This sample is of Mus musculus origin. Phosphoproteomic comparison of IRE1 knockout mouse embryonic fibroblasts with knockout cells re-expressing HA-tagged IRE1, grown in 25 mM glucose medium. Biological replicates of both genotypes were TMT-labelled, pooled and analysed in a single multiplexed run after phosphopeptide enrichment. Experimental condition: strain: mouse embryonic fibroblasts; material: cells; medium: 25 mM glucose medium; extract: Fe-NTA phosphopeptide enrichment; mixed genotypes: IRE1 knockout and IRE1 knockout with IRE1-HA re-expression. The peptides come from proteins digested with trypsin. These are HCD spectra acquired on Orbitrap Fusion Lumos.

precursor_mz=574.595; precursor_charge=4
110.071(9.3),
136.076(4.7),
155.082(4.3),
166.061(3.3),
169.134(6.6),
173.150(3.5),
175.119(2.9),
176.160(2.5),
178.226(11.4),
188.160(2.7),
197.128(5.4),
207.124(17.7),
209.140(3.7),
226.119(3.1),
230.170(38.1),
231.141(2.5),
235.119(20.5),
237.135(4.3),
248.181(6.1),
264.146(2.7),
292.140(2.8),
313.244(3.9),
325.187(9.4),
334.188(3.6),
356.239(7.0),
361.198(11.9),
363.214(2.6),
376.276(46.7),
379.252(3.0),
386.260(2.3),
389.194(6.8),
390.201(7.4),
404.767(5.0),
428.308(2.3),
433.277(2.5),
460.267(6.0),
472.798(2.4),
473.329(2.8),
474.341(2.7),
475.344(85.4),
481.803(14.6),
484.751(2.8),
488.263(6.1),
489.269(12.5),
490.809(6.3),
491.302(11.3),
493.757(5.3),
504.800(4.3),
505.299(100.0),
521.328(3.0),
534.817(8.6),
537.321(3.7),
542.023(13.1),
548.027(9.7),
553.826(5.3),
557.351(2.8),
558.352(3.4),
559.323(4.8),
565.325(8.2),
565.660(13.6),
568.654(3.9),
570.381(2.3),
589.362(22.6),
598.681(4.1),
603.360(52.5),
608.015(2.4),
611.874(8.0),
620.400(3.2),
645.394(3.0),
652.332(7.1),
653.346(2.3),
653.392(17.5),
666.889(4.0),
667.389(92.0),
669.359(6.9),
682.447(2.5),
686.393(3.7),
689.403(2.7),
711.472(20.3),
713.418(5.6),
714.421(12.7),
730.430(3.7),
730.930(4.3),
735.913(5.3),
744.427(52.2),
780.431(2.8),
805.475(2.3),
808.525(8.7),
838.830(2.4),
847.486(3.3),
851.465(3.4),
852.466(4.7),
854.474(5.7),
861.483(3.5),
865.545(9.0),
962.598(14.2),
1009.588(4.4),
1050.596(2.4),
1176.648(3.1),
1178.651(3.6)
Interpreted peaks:
y1 376.276
y2 475.344
y4 711.472
y4++ 356.239
y5 808.525
y5++ 404.767
y6 865.545
y6++ 433.277
y7 962.598
y7++ 481.803
b1 390.201
b2 489.269
b3 652.332
b4 1009.588
b4++ 505.299
b5++ 553.826
b6++ 603.360
b7++ 667.389
b9++ 744.427
b11++ 861.483
y8-NH3++ 537.321
b9-NH3++ 735.913
internal-PG 155.082
internal-PV-CO 169.134
internal-PV 197.128
internal-PH-CO 207.124
internal-HV-CO 209.140
internal-QP 226.119
internal-PH 235.119
internal-HV 237.135
internal-GPH 292.140
internal-PVQ 325.187
internal-PHV 334.188
internal-PGPH 389.194
internal-PGPHV 488.263
internal-YK[+229.1629] 521.328
internal-VYK[+229.1629] 620.400
internal-K[+229.1629]PVQ 682.447
imm(H) 110.071
imm(Y) 136.076
cleaved tag 230.170
Suggested sequence: [+229.1629]-C[+57.0215]VYK[+229.1629]PVQPGPHVVK[+229.1629]
ID confidence: very strong, 99%
Mods: a TMT 6/10/11-plex tag on the N-terminus, carbamidomethylation on C1, a TMT 6/10/11-plex tag on K4 and a TMT 6/10/11-plex tag on K14
Calculated monoisotopic mass: 2294.3542 Da
Bonds covered: 13 of 13
Protein match: Filamin-B (Flnb, Q80X90)
Residues: 416-429
Protein's organism: Mus musculus